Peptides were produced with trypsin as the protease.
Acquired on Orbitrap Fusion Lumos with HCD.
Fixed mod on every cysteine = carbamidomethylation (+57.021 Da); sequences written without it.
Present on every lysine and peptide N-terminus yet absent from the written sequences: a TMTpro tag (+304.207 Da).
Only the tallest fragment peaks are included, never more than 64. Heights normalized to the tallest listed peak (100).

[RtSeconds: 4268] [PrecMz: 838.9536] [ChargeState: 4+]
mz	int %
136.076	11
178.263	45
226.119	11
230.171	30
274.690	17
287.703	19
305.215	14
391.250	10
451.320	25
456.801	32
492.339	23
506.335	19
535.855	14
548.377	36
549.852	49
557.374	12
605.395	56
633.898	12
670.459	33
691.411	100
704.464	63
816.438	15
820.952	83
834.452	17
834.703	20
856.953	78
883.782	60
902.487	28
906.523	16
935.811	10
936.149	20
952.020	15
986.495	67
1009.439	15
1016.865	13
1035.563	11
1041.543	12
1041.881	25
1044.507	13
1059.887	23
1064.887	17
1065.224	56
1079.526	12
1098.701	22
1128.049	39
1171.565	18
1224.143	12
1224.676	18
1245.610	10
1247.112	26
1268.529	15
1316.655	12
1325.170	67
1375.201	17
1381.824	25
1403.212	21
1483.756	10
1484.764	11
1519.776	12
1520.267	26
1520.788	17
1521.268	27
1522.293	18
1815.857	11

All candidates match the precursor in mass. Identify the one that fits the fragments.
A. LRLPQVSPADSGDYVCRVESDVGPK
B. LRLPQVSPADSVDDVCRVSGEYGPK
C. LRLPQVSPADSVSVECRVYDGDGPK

Answer: A
Matched b and y fragment ions: 29 for A, 19 for B and 18 for C.

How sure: 99%
Labelled peaks:
m/z 691.411: b10++
m/z 820.952: b13++
m/z 856.953: y12++
m/z 1325.170: b21++
m/z 986.495: y15++
m/z 704.464: y4
m/z 883.782: b21+++
m/z 605.395: y3
m/z 549.852: b7++
m/z 1128.049: y18++
m/z 548.377: y2
m/z 670.459: b3-NH3
m/z 456.801: b5++
m/z 902.487: b14++
m/z 451.320: y1
m/z 1381.824: b10
m/z 1098.701: b7
m/z 1403.212: b23++
m/z 936.149: b23+++ iso1
m/z 834.703: precursor-NH3++++
m/z 506.335: b6++
m/z 287.703: b2++
m/z 1171.565: y19++
m/z 274.690: y2++
m/z 834.452: precursor-H2O++++
m/z 906.523: y6
m/z 952.020: b15++
m/z 816.438: b19+++
m/z 305.215: cleaved tag
m/z 557.374: b2-NH3
m/z 1224.143: b19++
m/z 1079.526: y17++
m/z 1316.655: b21-NH3++
m/z 633.898: b9++
m/z 1035.563: y7
m/z 226.119: int(PQ)
m/z 136.076: imm(Y)
m/z 935.811: b23+++